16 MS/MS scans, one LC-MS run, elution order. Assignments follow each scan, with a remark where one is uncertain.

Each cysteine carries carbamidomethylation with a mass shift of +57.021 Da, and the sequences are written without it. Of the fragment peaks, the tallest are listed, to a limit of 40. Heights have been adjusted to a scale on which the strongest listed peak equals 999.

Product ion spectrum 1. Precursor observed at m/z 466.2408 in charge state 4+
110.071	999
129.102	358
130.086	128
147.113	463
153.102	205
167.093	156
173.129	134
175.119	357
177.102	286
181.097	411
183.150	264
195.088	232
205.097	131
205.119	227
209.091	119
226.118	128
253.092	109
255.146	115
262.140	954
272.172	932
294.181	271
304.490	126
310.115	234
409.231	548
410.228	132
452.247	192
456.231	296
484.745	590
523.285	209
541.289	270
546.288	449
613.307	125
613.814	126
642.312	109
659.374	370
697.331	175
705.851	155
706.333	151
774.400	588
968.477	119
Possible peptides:
- EHVLQSSLSQEHKDPK (about even)
Precursor neutral mass: 1860.934 Da
Explained peaks:
- 110.071: H immonium
- 129.102: y1-H2O
- 130.086: y1-NH3
- 147.113: y1
- 484.745: y8^2+
- 541.289: y9^2+
- 546.288: b10-H2O^2+
- 968.477: y8

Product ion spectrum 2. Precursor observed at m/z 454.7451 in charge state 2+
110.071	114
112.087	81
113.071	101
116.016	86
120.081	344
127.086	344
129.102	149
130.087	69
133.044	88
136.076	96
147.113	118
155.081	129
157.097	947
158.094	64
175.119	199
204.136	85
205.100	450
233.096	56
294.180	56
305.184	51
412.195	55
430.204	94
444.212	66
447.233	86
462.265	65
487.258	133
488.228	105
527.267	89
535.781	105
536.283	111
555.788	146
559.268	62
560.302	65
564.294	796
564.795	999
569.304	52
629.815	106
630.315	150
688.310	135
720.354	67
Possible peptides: unassigned
Precursor neutral mass: 907.476 Da

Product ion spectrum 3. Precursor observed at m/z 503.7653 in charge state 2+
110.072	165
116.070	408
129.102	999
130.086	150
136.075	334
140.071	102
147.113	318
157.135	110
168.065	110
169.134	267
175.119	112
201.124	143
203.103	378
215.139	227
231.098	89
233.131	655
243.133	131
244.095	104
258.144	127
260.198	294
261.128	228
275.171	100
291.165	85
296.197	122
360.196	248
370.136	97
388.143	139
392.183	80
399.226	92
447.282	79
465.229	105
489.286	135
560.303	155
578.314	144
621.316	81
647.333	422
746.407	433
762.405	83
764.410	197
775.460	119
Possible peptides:
- M(ox)LVSGAGDIK (highly likely)
Precursor neutral mass: 1005.516 Da
Explained peaks:
- 129.102: y1-H2O
- 130.086: y1-NH3
- 147.113: y1
- 233.131: a2
- 244.095: AGD internal
- 260.198: y2
- 261.128: b2
- 296.197: b3-CH4SO
- 360.196: b3
- 560.303: y6
- 647.333: y7
- 746.407: y8

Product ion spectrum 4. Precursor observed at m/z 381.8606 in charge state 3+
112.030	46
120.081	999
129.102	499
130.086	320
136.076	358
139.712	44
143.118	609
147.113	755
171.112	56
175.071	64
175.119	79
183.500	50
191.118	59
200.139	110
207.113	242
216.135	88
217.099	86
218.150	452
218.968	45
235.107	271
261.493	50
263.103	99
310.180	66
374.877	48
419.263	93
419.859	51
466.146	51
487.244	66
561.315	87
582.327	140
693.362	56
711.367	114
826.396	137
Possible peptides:
- GLFDEYGSKK (highly likely)
Precursor neutral mass: 1142.560 Da
Explained peaks:
- 120.081: F immonium
- 129.102: y1-H2O
- 130.086: y1-NH3
- 136.076: Y immonium
- 143.118: a2
- 147.113: y1
- 171.112: b2
- 216.135: SK internal
- 235.107: FD-CO internal
- 263.103: FD internal
- 419.263: y4
- 487.244: y8^2+
- 582.327: y5
- 693.362: y6-H2O
- 711.367: y6
- 826.396: y7

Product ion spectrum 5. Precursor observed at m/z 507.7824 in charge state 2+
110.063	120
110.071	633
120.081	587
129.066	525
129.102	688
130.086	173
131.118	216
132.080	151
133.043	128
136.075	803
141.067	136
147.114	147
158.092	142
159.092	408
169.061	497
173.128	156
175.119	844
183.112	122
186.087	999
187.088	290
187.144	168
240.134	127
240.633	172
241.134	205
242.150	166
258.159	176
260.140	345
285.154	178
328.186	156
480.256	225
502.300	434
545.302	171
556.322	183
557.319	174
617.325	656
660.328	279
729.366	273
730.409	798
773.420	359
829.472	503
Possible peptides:
- GQVLDVVER (highly likely)
Protein match: Laminin subunit beta-2 (LAMB2, P55268) | Precursor neutral mass: 1013.550 Da
Explained peaks:
- 158.092: a2
- 169.061: b2-NH3
- 175.119: y1
- 186.087: b2
- 285.154: b3
- 328.186: VLD internal
- 502.300: y4
- 617.325: y5
- 730.409: y6
- 829.472: y7

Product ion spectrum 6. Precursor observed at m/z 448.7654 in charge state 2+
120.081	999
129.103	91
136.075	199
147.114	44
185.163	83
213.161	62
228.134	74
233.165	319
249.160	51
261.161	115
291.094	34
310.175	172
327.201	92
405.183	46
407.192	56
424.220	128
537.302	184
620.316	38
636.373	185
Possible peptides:
- FLVLNYK (highly likely)
Protein match: Prostaglandin reductase 2 (PTGR2, Q8N8N7) | Precursor neutral mass: 895.516 Da
Explained peaks:
- 120.081: F immonium
- 129.103: y1-H2O
- 136.075: Y immonium
- 147.114: y1
- 185.163: LV-CO internal
- 213.161: LV internal
- 228.134: LN internal
- 233.165: a2
- 261.161: b2
- 310.175: y2
- 327.201: VLN internal
- 407.192: y3-NH3
- 424.220: y3
- 537.302: y4
- 636.373: y5

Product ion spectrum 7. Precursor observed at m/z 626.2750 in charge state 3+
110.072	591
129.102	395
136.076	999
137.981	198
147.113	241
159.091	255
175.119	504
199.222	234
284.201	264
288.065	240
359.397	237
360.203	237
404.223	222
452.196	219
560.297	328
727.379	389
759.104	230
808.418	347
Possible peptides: no reliable match
Precursor neutral mass: 1875.803 Da

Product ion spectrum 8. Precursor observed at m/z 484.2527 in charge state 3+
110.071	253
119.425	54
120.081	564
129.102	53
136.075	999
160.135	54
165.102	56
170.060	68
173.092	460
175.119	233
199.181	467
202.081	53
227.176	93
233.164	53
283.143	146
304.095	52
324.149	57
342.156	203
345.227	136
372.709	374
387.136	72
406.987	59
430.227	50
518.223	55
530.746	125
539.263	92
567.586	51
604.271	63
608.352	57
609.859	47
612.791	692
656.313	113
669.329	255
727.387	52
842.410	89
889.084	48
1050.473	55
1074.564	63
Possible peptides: no confident match
Precursor neutral mass: 1449.736 Da

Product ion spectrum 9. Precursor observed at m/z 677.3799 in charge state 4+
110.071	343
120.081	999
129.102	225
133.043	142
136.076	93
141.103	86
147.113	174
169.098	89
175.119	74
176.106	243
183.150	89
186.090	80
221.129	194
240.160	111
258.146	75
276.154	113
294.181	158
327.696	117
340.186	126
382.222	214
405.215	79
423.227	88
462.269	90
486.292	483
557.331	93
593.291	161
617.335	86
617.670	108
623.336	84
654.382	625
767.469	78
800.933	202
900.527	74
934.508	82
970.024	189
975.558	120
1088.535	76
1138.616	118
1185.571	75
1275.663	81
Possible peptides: no peptide assigned
Precursor neutral mass: 2705.490 Da

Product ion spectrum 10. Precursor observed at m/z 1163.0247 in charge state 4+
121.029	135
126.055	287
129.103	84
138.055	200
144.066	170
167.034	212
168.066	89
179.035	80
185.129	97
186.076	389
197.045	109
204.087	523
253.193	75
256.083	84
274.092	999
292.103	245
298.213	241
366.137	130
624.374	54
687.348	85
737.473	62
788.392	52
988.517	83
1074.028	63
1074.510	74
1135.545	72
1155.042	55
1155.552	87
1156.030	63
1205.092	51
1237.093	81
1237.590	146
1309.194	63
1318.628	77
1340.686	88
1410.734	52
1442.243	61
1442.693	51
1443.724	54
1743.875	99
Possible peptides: no reliable match
Precursor neutral mass: 4648.070 Da

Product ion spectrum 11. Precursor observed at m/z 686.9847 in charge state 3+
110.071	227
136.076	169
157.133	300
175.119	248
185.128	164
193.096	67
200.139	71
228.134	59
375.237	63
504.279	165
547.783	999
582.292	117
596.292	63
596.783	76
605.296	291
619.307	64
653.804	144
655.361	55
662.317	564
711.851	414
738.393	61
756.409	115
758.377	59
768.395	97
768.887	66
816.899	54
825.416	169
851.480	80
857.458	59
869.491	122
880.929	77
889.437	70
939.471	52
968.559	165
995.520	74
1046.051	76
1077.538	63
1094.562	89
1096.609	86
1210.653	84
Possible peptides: no reliable match
Precursor neutral mass: 2057.932 Da

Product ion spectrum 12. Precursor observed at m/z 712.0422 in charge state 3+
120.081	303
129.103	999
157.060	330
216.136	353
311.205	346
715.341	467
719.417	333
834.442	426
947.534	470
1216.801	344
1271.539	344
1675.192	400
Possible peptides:
- SKIAEYMNHLIDIGVAGFR (about even)
Precursor neutral mass: 2133.105 Da
Explained peaks:
- 120.081: F immonium
- 216.136: b2
- 311.205: b3-H2O
- 719.417: y7
- 834.442: y8
- 947.534: y9

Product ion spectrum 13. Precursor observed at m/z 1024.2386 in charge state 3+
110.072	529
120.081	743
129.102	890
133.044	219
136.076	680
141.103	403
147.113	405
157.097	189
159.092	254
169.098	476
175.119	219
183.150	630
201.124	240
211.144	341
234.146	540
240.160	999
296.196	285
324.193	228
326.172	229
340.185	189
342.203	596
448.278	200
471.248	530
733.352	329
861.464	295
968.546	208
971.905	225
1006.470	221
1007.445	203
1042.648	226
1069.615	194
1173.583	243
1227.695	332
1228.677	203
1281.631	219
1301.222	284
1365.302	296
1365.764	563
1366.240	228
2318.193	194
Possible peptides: unassigned
Precursor neutral mass: 3069.694 Da

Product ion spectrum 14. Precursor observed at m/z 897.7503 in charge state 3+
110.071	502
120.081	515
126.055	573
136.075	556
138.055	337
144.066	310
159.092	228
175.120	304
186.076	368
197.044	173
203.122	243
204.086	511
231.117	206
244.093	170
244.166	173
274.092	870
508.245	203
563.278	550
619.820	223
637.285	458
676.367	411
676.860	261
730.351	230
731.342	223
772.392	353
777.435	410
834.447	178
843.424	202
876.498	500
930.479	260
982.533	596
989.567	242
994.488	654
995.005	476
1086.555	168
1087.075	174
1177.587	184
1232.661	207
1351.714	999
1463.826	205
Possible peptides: none found
Precursor neutral mass: 2690.229 Da

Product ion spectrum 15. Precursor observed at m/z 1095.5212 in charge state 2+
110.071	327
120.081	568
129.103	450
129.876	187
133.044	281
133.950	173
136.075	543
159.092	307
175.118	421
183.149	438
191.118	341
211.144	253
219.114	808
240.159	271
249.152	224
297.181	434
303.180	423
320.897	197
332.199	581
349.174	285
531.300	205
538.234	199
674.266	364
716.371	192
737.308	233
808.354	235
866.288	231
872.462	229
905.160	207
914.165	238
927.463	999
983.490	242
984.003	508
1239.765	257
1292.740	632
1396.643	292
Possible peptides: no peptide assigned
Precursor neutral mass: 2189.028 Da

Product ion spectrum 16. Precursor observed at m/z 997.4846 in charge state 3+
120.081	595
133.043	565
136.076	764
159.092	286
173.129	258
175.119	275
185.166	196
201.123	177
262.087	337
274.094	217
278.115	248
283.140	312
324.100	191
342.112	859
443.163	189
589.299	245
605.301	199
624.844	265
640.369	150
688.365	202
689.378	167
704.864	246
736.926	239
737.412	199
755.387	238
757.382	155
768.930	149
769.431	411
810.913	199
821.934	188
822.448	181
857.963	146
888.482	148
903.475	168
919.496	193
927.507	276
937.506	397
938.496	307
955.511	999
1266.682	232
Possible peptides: unidentified
Precursor neutral mass: 2989.432 Da

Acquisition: Material from Homo sapiens was analysed. Experimental condition: material: urine; method: Orbitrap Exploris 480, FAIMS 3 compensation voltages, 180 min gradient. The peptides result from digestion with trypsin. Tandem mass spectra were obtained by HCD.